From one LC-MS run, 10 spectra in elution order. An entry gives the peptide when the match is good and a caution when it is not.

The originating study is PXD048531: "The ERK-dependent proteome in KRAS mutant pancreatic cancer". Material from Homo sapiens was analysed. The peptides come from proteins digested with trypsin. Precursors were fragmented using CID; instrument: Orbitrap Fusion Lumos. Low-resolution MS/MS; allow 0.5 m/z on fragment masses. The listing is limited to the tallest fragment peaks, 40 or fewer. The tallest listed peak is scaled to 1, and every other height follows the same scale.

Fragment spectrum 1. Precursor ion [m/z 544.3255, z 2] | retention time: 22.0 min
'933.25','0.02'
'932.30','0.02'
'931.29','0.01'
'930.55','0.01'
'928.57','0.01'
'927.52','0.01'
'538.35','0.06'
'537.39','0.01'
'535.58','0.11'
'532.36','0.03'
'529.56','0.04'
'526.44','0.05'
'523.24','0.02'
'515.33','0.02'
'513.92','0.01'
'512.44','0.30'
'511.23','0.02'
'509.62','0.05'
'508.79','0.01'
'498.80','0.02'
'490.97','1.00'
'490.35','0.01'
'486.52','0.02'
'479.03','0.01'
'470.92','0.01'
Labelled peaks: -
Proposed peptide: no confident match

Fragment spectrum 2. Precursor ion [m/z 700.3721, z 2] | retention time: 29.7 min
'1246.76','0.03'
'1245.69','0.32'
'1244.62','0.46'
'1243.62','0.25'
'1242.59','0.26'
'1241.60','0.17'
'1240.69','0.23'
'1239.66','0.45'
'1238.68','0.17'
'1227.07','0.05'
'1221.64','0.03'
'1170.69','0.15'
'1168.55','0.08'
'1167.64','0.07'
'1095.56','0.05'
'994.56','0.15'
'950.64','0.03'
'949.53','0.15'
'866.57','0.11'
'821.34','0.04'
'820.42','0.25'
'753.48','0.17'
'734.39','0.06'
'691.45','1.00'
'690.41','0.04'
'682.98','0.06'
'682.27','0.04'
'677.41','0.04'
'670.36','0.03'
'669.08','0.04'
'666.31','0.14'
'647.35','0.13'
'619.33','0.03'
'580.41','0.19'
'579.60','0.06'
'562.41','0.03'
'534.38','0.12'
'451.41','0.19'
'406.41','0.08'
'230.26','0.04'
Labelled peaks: -
Proposed peptide: no confident match

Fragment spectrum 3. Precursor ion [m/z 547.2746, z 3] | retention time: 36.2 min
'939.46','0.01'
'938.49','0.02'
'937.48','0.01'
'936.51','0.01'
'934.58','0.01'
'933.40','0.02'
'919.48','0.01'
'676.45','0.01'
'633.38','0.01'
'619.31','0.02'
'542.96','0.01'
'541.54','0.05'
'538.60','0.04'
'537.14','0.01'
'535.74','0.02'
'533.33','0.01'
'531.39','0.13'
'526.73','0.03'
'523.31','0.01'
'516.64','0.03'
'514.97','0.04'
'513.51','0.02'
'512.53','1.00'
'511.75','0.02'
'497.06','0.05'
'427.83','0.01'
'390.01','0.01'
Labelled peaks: -
Proposed peptide: not identified

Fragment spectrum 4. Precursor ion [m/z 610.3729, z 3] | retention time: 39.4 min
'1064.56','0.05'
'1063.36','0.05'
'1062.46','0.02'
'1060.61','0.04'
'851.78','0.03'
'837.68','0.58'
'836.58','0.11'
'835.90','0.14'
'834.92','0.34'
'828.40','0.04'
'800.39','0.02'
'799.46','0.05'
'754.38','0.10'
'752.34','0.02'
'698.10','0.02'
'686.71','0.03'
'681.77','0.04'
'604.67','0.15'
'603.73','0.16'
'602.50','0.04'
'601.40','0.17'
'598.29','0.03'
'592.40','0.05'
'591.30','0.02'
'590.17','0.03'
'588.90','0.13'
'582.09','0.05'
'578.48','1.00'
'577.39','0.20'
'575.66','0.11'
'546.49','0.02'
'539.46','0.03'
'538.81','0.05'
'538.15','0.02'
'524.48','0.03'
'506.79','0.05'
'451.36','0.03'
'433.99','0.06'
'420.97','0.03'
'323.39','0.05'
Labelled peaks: -
Proposed peptide: none found

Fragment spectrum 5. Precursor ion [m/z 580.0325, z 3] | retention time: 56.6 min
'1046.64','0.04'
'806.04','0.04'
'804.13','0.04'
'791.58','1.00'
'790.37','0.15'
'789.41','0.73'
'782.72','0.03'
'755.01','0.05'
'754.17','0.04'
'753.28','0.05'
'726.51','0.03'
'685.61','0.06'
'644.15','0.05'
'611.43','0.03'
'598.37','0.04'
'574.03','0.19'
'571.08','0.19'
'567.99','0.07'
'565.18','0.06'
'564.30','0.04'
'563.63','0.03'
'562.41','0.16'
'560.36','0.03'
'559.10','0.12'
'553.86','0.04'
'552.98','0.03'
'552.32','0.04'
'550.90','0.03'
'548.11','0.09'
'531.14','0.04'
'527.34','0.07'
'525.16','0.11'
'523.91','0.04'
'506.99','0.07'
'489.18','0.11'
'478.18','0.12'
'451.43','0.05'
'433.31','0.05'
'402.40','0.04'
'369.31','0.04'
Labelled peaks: -
Proposed peptide: no peptide assigned

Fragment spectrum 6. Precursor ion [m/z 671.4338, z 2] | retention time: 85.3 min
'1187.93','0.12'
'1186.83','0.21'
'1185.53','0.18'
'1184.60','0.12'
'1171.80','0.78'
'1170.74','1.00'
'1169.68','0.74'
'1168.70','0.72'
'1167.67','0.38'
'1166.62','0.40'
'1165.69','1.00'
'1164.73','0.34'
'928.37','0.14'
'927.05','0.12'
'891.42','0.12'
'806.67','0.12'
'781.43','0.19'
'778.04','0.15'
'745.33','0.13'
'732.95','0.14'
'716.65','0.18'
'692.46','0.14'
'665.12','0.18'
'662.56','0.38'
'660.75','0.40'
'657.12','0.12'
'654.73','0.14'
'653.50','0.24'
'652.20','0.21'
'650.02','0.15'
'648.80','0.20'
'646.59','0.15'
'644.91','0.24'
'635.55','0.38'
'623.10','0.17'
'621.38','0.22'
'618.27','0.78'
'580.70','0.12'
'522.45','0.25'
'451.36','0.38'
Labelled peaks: -
Proposed peptide: unidentified

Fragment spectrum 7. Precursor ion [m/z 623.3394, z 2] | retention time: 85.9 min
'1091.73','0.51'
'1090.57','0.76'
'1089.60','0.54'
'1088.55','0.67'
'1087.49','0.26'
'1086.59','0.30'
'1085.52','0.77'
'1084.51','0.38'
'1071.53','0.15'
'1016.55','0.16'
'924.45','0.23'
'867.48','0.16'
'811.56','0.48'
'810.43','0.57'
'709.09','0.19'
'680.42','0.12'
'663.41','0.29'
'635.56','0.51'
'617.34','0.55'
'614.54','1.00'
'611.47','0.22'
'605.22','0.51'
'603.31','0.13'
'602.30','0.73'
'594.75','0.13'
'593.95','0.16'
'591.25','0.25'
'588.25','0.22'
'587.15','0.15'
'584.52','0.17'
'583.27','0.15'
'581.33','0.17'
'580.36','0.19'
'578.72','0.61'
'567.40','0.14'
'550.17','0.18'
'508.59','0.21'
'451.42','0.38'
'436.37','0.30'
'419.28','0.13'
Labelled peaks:
- 614.54: precursor-H2O^2
- 810.43: y7
- 436.37: b1 or y4
- 663.41: b3
- 924.45: b6
- 550.17: b2
- 867.48: b5
- 1071.53: b7
- 583.27: y5
Proposed peptide: (+304.21)-MNIFGGFR (confidence 95%)

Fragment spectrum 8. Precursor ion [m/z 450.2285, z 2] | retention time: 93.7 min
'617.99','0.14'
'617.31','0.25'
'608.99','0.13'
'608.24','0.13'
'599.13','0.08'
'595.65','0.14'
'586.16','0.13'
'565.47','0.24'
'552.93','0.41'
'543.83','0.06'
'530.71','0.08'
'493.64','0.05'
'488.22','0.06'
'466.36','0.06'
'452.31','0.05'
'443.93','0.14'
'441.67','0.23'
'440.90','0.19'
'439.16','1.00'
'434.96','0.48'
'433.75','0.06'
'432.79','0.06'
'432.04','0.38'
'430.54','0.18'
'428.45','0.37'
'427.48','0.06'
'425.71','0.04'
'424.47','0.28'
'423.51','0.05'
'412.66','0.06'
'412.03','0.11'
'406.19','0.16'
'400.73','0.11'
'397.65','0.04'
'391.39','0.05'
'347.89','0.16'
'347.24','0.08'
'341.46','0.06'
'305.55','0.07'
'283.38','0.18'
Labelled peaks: -
Proposed peptide: unidentified

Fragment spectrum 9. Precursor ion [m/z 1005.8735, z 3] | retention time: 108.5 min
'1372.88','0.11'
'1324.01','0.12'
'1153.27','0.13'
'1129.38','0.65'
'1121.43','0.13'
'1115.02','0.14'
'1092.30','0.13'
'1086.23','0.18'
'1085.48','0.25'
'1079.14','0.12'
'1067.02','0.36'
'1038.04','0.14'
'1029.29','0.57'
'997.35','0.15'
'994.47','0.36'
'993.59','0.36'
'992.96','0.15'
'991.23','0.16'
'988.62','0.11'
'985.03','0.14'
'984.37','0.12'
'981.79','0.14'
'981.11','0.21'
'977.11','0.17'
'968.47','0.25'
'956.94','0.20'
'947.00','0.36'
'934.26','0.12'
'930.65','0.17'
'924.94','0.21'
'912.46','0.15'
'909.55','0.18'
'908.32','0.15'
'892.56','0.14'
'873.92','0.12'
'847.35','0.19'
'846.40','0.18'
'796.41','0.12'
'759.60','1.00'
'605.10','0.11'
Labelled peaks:
- 759.60: y5
- 1129.38: b19^2
- 1029.29: b17^2
- 1085.48: b18^2
- 846.40: y6
- 908.32: b6
- 605.10: y3
Proposed peptide: (+304.21)-ISGEC(+57.02)GSSFPQVVGSLFLSPGGPK(+304.21) (confidence 60%)

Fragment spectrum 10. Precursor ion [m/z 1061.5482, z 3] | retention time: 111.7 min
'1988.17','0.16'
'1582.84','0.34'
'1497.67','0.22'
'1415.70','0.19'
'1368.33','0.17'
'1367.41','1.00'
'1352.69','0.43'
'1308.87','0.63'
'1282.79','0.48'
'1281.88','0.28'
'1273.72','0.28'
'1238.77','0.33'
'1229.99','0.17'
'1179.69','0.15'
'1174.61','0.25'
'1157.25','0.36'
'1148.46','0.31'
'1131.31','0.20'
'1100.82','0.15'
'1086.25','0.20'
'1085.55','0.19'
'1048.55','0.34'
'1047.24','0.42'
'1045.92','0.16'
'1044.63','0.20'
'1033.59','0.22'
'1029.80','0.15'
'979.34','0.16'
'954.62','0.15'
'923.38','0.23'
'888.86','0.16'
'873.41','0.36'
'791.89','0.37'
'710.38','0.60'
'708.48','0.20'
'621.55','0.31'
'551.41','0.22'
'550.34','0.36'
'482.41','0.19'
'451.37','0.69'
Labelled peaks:
- 451.37: y1
- 791.89: b10^2
- 550.34: y2
- 621.55: y3
- 1281.88: b18^2
- 923.38: y6
- 708.48: y4
- 1179.69: y8-NH3
Proposed peptide: (+304.21)-LQEFQNFEQIFEEC(+57.02)ISQSAVK(+304.21) (confidence 90%)